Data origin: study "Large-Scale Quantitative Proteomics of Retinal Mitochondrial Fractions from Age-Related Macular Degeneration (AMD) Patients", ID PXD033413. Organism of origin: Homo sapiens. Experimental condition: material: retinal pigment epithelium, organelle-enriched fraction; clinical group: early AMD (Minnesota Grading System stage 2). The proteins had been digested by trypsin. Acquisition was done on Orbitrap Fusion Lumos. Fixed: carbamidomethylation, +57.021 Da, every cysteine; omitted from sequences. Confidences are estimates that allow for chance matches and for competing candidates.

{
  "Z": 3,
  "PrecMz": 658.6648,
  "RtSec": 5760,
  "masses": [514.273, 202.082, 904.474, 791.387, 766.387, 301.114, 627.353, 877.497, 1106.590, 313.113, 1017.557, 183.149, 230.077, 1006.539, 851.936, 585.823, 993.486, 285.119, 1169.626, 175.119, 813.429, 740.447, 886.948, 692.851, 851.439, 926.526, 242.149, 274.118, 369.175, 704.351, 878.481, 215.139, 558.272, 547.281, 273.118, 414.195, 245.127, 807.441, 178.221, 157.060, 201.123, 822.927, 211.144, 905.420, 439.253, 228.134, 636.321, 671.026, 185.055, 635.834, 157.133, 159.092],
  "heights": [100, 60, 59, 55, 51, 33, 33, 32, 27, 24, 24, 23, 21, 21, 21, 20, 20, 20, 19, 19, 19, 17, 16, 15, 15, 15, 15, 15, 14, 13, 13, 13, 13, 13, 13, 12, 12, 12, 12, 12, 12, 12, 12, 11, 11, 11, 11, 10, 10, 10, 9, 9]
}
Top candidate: SNAGLFNTYEHLLPGNAR, 99%
Modified residues: none; Elemental formula: C87H132N26O27; Calculated mass: 1972.9755 Da; Error: -1.5 ppm; Cleavages seen: 12 of 17; From protein: All-trans-retinol 13,14-reductase (RETSAT, Q6NUM9); Protein positions: 352-369; Protein's organism: Homo sapiens; Specificity: one end was not made by the enzyme; Order not fixed by the main ion series: S1-N2, T8-Y9, P14-A17
Interpreted peaks: 175.119 is y1 | 183.149 is LP-CO internal | 185.055 is b2-NH3 | 202.082 is b2 | 211.144 is LP internal | 242.149 is AGL internal | 245.127 is a3 | 273.118 is b3 | 313.113 is b4-NH3 | 439.253 is y8^2+ | 514.273 is y5 | 627.353 is y6 | 635.834 is y11^2+ | 692.851 is y12^2+ | 740.447 is y7 | 766.387 is y13^2+ | 822.927 is y14^2+ | 851.439 is y15^2+ | 851.936 is y15^2+ iso1 | 877.497 is y8 | 886.948 is y16^2+ | 1006.539 is y9